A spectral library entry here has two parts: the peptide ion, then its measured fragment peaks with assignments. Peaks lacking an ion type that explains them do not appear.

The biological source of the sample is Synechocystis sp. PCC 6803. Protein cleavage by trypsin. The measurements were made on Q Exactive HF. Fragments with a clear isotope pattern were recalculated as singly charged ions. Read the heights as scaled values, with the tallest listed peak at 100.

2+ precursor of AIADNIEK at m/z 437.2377
102.055 2 Imm-E
129.102 10 y1-H2O
130.086 5 y1-NH3
147.113 8 y1
157.133 100 a2
185.128 23 b2
200.139 1 internal NI-CO
228.134 2 internal NI
230.077 2 internal DN
258.144 6 y2-H2O
276.155 8 y2
301.114 15 internal ADN
353.181 2 b4-H2O
389.239 4 y3
414.197 5 internal IADN
485.272 5 y4-H2O
503.282 9 y4
618.309 7 y5
671.336 1 y6-H2O
689.346 71 y6
802.430 1 y7
Certainty: 0.99

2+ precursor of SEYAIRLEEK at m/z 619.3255
129.102 32 y1-H2O
130.086 14 y1-NH3
136.076 72 Imm-Y
147.113 28 y1
189.087 58 a2
217.082 48 b2
258.144 25 y2-H2O
276.155 17 y2
380.145 12 b3
387.187 6 y3-H2O
451.182 4 b4
674.383 12 y5
787.467 23 y6
858.502 47 y7
934.497 9 a8
962.493 48 b8
1003.557 5 y8-H2O
1021.567 100 y8
1063.542 11 a9
1091.535 24 b9
1237.634 93 parent
Certainty: 0.99

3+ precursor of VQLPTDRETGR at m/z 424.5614
175.119 9 y1
211.107 31 b2-NH3
228.134 82 b2
309.669 17 y5(2+)
333.188 8 y3
444.220 6 y4-H2O
457.227 6 y8-H2O(2+)
457.719 7 y8-NH3(2+)
513.768 7 y9-H2O(2+)
931.457 75 y8
1044.542 100 y9
1155.576 30 y10-NH3
1172.601 32 y10
Certainty: 0.99

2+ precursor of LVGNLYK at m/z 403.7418
129.102 11 y1-H2O
130.086 6 y1-NH3
136.076 15 Imm-Y
147.113 9 y1
172.071 15 internal GN
185.165 100 a2
213.159 15 b2
271.139 7 internal VGN
285.155 34 internal GNL
310.176 30 y2
423.260 6 y3
448.219 3 internal GNLY
537.302 3 y4
594.324 100 y5
693.393 45 y6
Certainty: 0.99